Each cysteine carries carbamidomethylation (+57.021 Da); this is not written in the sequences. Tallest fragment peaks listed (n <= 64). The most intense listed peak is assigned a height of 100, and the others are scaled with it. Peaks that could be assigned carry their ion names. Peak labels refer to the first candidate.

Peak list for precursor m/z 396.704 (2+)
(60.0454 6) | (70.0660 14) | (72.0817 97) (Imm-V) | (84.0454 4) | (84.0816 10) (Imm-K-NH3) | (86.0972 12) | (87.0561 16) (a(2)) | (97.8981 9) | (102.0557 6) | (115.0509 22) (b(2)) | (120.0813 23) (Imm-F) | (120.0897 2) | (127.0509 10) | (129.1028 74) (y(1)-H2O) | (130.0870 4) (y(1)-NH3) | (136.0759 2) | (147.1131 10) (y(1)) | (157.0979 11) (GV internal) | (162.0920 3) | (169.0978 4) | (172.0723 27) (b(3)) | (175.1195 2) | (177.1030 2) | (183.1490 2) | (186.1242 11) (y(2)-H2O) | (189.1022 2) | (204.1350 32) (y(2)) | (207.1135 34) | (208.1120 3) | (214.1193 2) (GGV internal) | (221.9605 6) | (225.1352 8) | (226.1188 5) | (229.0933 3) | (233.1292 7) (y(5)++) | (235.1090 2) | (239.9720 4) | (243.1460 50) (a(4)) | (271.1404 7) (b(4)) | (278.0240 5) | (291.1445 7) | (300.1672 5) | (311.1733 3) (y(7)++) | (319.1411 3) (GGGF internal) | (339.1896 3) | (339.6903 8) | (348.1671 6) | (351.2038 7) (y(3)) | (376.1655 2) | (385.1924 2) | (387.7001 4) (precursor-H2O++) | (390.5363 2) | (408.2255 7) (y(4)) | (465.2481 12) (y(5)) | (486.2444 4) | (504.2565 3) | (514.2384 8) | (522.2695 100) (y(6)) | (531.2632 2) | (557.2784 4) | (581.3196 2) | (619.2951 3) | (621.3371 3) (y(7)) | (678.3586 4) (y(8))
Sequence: GGGVGGGFGK, 99%
Formula: C34H53N11O11
Intensity explained: 72%
Bonds covered: 8 of 9
From protein: Transmembrane protein (KRATOS, Q9LW52)
Species: Arabidopsis thaliana

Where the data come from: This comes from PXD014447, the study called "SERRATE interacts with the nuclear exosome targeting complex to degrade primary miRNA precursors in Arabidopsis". This sample is of Arabidopsis thaliana origin. Proteins were subjected to digestion with trypsin. The mass spectrometer was Q Exactive.